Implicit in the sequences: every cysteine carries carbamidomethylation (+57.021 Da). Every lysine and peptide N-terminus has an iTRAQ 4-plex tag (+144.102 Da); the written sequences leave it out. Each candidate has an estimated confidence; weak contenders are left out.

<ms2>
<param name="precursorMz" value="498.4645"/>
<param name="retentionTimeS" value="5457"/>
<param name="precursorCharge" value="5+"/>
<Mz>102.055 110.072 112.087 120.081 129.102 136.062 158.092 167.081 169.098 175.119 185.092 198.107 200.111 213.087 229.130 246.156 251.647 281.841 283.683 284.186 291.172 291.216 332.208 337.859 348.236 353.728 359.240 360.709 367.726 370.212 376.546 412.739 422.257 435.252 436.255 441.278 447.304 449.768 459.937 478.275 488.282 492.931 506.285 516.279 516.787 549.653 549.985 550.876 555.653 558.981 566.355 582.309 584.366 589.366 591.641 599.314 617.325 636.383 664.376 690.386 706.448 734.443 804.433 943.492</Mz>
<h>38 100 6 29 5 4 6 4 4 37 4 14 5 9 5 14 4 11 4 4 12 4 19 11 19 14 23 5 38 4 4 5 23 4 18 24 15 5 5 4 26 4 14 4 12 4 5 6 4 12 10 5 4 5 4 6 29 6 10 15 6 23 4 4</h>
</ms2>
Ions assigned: 102.055 -> imm. E, 110.072 -> imm. H, 112.087 -> imm. R-NH3, 158.092 -> y1-NH3, 169.098 -> int PA, 175.119 -> y1, 229.130 -> y2-NH3, 246.156 -> y2, 283.683 -> b4²⁺, 291.172 -> b7³⁺, 332.208 -> b5²⁺, 359.240 -> y3, 367.726 -> b6²⁺, 436.255 -> b7²⁺, 488.282 -> y4, 506.285 -> b9-H3PO4²⁺, 516.279 -> b13³⁺, 566.355 -> b4, 591.641 -> b15³⁺, 599.314 -> y5-H2O, 617.325 -> y5, 664.376 -> int PIRAPE, 690.386 -> y12²⁺, 706.448 -> a6, 734.443 -> b6
ID: RPPAPAHAS(ph)PIRAPEVEELAR
Confidence: almost certain
PTMs: phosphorylation on S9
Molecular formula: C103[13C]3H175N33[15N]O33P
Calculated mass: 2487.2869 Da
Error: -0.3 ppm
Explained intensity: 60%
Cleavages seen: 12 of 20
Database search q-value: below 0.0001
From protein: Nestin (Nes, Q6P5H2)

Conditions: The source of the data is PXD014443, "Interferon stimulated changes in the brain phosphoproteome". The sample was prepared from Mus musculus. Sample conditions: material: primary astrocytes; extract: singly phosphorylated peptides; fraction: 2. Proteins were proteolysed with trypsin. The instrument in this experiment was Q Exactive.